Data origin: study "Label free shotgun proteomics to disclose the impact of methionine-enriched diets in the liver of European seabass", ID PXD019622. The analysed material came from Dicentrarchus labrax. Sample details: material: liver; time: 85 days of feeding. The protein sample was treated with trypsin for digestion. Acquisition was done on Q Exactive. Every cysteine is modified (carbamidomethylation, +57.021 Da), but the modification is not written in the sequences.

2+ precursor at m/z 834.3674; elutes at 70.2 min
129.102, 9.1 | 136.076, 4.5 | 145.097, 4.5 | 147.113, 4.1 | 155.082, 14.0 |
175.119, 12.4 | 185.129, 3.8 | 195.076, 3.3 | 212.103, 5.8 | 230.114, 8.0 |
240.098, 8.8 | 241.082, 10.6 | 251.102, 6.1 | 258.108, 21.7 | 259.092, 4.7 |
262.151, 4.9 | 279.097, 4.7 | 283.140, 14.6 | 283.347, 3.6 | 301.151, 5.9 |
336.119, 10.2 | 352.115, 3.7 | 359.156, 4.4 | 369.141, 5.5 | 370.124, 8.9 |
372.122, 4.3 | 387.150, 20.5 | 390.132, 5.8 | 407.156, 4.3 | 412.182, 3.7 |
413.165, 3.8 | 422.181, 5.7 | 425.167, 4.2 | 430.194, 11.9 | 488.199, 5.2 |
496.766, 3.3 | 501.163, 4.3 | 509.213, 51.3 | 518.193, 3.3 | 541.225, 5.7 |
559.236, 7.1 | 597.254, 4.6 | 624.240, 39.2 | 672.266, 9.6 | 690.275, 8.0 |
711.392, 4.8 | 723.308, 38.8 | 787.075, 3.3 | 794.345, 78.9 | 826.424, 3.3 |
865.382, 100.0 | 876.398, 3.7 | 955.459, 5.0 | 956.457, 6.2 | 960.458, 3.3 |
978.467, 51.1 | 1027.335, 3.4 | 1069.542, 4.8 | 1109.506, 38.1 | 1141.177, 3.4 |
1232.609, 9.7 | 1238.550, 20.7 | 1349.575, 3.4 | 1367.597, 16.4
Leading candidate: ATQEEMLAAVDSCSR
Certainty: 90%
Close rivals: none
Monoisotopic mass: 1666.7291 Da | Bond coverage: 12 of 14 | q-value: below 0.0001 | Measured neutral mass: 1666.720 Da | Order taken from the database: A1-Q3
Explained peaks:
a2: 145.097
b2-H2O: 155.082
y1: 175.119
internal-LA: 185.129
internal-TQ-H2O: 212.103
internal-TQ: 230.114
internal-QE-H2O: 240.098
internal-EE-H2O: 241.082
internal-QE: 258.108
internal-EE: 259.092
y2: 262.151
b3-H2O: 283.140
b3: 301.151
internal-TQE: 359.156
internal-QEE-H2O: 369.141
internal-EEM-H2O: 372.122
internal-QEE: 387.150
internal-EEM: 390.132
b4-H2O: 412.182
b4-NH3: 413.165
y3: 422.181
b4: 430.194
internal-TQEE: 488.199
y4: 509.213
internal-QEEM: 518.193
b5-H2O: 541.225
b5: 559.236
y5: 624.240
b6-H2O: 672.266
b6: 690.275
y6: 723.308
y7: 794.345
y8: 865.382
y9-H2O: 960.458
y9: 978.467
y10: 1109.506
y11: 1238.550
y12-H2O: 1349.575
y12: 1367.597